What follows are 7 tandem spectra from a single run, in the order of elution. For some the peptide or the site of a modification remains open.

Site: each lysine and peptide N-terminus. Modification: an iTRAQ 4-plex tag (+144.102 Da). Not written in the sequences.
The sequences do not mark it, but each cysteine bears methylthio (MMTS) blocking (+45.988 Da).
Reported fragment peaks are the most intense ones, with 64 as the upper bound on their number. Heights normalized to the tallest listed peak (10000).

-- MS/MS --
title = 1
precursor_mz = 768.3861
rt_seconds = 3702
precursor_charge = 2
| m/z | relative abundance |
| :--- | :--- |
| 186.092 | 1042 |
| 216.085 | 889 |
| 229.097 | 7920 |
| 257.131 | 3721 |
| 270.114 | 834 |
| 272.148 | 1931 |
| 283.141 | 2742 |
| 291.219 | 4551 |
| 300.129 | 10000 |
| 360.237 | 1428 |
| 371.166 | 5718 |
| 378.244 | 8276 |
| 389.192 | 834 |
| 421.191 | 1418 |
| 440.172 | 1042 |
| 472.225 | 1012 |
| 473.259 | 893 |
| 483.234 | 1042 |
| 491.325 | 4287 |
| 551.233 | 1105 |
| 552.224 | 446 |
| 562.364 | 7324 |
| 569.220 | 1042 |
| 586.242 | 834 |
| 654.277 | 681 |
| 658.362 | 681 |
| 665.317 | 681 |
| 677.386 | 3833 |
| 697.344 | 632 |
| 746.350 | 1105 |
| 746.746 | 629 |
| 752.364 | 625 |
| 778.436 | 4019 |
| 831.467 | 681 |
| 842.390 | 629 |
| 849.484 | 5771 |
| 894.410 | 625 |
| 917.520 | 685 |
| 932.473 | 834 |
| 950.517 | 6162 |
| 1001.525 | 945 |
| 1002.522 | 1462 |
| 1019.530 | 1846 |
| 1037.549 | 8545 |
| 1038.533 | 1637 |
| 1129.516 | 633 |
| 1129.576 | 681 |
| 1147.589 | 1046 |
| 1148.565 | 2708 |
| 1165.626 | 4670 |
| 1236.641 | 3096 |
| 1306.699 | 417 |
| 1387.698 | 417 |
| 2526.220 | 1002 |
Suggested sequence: unassigned

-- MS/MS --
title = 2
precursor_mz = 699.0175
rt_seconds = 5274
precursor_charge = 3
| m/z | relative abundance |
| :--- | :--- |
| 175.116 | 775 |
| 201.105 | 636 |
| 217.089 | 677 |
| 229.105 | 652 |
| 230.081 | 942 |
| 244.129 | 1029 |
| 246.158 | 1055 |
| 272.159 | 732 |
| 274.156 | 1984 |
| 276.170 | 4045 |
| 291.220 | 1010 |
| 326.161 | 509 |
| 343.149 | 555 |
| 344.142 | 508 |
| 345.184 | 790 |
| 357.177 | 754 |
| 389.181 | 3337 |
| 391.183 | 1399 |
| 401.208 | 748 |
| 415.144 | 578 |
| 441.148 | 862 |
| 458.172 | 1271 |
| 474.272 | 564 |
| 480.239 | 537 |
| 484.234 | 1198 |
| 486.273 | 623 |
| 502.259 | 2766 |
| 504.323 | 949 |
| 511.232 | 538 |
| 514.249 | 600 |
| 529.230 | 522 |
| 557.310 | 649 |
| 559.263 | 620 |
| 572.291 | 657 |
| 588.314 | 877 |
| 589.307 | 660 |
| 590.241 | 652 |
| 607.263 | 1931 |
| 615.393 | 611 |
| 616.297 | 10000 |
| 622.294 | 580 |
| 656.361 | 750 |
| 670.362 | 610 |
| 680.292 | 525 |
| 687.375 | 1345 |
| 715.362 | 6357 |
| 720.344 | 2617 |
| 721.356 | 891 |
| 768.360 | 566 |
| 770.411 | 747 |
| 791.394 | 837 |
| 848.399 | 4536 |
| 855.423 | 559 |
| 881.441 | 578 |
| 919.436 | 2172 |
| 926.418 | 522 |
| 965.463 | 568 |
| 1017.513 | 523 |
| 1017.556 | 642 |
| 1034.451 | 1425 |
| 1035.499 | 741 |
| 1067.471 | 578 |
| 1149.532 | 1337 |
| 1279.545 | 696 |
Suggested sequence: VNQAVNEEWICDKGR, probability 0.70; or anything else, probability 0.30
Assignments: 175.116 is y1, 486.273 is b3, 504.323 is y3, 557.310 is b4, 768.360 is y5, 770.411 is b6, 881.441 is y6, 926.418 is y14++
Another precursor seems to contribute: EDLNVPMNDAGAITDDTR, charge 3, m/z 697.66; its peaks: 502.259 is b3, 607.263 is y5, 616.297 is b4, 715.362 is b5, 720.344 is y6, 848.399 is y8, 919.436 is y9, 1279.545 is y12

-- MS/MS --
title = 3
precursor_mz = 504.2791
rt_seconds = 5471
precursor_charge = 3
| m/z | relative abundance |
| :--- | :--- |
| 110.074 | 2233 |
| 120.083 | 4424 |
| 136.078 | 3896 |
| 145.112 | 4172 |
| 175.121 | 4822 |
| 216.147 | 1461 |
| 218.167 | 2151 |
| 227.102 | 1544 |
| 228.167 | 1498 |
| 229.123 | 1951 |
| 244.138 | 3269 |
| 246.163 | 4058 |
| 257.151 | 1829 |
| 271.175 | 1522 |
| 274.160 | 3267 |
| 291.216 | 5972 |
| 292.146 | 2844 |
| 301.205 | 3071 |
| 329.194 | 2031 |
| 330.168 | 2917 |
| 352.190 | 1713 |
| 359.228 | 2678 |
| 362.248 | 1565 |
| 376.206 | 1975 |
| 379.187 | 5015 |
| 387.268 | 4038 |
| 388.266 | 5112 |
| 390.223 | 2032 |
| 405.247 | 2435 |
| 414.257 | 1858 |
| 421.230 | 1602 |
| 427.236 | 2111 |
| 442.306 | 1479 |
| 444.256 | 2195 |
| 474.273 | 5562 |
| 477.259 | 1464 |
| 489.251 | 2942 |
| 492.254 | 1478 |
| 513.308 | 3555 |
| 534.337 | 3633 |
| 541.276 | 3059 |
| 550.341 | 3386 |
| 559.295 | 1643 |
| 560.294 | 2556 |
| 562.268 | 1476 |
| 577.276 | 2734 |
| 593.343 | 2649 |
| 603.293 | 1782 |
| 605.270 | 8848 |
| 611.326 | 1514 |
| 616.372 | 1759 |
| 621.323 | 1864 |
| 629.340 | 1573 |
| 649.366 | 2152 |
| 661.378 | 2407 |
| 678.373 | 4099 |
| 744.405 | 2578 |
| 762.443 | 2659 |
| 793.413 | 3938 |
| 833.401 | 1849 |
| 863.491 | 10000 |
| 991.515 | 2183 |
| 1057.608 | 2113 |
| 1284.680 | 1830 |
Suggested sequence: RVM[+15.9949]TWERTK, probability 0.50; or anything else, probability 0.50
Assignments: 274.160 is b3++, 291.216 is y1, 301.205 is b1, 560.294 is b7++, 863.491 is y5

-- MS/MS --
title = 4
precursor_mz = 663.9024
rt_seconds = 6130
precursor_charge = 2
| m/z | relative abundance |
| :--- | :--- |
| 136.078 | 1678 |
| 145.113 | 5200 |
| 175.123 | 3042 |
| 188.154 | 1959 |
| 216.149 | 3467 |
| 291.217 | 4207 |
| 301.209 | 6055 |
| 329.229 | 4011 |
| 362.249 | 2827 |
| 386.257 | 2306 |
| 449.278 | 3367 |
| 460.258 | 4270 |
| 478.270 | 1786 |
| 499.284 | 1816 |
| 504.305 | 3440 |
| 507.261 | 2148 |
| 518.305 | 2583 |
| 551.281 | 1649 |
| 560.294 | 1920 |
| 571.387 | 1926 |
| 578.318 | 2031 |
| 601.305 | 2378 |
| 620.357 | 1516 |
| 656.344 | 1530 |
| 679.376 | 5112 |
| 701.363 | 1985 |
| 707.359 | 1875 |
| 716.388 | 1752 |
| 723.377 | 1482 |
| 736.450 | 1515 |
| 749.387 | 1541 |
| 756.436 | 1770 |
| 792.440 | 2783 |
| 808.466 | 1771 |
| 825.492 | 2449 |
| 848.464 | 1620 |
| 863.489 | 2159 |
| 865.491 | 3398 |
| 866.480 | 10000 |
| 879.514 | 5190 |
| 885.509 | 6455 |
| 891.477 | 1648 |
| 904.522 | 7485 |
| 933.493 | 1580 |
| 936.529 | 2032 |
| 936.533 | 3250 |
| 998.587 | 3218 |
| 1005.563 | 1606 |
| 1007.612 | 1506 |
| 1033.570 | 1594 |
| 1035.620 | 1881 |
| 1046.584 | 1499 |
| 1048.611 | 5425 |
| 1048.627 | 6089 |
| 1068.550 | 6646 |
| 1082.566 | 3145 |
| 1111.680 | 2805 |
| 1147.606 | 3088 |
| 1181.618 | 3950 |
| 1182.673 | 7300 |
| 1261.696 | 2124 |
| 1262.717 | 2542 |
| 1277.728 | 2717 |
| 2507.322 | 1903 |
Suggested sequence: ALIGQEIAVLR, probability 0.30; or ALIGQEIAVIR, probability 0.30; or anything else, probability 0.40
Assignments (best match): 188.154 is a1, 216.149 is b1, 329.229 is b2, 571.387 is y5, 756.436 is b6, 885.509 is y8, 998.587 is y9, 1111.680 is y10

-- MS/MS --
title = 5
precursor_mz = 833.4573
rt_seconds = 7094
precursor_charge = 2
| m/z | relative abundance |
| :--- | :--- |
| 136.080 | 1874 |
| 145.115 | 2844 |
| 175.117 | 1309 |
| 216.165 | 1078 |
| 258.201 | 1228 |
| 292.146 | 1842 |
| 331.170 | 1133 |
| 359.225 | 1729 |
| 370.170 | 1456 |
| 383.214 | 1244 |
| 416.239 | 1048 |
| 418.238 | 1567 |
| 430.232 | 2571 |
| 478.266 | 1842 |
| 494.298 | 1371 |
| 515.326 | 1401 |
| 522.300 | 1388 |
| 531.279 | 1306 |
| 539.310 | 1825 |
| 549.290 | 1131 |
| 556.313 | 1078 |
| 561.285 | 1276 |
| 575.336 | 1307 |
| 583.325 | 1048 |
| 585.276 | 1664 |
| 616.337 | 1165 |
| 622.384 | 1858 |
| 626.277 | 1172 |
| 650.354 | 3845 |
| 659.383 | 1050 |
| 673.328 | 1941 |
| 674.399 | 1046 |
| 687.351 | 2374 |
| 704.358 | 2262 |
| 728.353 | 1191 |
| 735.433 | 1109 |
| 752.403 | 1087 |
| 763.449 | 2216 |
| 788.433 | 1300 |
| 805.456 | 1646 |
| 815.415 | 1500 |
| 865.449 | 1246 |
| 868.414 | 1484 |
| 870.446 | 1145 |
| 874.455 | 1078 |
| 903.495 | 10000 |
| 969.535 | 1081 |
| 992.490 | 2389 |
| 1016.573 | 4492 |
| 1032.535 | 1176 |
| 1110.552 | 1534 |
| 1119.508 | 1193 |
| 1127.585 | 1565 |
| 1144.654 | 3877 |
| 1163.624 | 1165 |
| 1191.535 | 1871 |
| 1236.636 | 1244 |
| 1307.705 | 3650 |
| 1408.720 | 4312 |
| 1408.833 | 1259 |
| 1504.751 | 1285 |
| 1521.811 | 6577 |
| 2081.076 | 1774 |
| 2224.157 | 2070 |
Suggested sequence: ITYQLPSGQVIFR, probability 0.55; or anything else, probability 0.45
Assignments: 175.117 is y1, 370.170 is internal PSGQ, 418.238 is y3-NH3, 494.298 is a3, 522.300 is b3, 650.354 is b4, 763.449 is b5, 788.433 is y7-H2O, 903.495 is y8, 1016.573 is y9, 1144.654 is y10, 1307.705 is y11, 1408.720 is y12

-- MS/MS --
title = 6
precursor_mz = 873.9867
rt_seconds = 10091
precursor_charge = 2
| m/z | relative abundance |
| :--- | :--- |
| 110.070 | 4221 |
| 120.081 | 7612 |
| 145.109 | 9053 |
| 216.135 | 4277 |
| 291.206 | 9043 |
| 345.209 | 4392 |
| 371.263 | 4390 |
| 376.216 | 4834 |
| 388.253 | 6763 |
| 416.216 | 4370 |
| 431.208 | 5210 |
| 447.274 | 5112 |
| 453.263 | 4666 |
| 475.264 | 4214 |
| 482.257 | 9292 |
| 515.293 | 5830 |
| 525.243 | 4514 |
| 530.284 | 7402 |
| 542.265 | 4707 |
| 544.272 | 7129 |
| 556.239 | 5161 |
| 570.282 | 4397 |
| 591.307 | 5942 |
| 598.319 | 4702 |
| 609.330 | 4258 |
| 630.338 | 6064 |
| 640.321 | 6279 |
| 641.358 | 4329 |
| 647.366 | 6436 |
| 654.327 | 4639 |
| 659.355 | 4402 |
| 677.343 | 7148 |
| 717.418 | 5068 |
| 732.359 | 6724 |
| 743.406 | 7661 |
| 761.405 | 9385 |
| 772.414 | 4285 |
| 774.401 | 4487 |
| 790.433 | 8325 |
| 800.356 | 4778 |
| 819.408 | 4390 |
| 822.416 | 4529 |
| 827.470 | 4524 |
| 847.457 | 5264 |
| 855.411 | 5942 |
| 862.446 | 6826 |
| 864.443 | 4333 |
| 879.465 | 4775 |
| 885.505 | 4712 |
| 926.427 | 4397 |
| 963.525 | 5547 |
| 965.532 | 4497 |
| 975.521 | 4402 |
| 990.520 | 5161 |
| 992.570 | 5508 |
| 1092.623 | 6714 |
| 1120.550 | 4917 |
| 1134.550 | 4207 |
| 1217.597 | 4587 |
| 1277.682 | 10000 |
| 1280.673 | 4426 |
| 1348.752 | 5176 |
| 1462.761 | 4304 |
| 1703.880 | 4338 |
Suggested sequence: unidentified

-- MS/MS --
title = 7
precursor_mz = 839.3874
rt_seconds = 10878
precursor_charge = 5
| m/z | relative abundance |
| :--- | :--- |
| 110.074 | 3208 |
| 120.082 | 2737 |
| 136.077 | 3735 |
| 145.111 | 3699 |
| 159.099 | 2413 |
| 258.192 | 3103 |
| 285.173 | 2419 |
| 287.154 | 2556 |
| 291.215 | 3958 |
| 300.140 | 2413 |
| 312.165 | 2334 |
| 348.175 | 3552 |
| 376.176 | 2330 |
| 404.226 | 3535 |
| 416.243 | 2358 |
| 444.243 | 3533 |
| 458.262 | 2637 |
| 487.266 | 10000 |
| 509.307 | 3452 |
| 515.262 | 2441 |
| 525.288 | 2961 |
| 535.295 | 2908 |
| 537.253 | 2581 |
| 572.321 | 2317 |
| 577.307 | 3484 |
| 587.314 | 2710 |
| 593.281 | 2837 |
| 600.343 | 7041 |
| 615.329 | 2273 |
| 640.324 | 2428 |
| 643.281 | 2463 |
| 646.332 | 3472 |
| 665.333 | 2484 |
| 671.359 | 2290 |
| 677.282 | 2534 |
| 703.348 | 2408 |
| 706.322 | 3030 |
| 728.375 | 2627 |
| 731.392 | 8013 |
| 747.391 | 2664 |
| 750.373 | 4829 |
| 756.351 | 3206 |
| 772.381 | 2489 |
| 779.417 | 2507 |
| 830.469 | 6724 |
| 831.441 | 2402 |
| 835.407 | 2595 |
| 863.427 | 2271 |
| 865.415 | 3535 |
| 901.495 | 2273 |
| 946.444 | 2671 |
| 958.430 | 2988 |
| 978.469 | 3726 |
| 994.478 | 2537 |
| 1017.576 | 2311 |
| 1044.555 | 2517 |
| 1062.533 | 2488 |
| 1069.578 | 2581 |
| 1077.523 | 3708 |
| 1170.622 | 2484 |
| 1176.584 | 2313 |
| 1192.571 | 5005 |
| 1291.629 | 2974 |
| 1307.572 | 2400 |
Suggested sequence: unidentified

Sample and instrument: In terms of species, the sample is from Acidithiobacillus ferrooxidans ATCC 53993. The sample: strain: ATCC 53993; material: cells; itraq mix: control (114), adapted to 100 mM CdSO4 (115), 60 min shock in 75 mM CdSO4 (116). Proteolysis: trypsin. The spectra were recorded on TripleTOF 5600.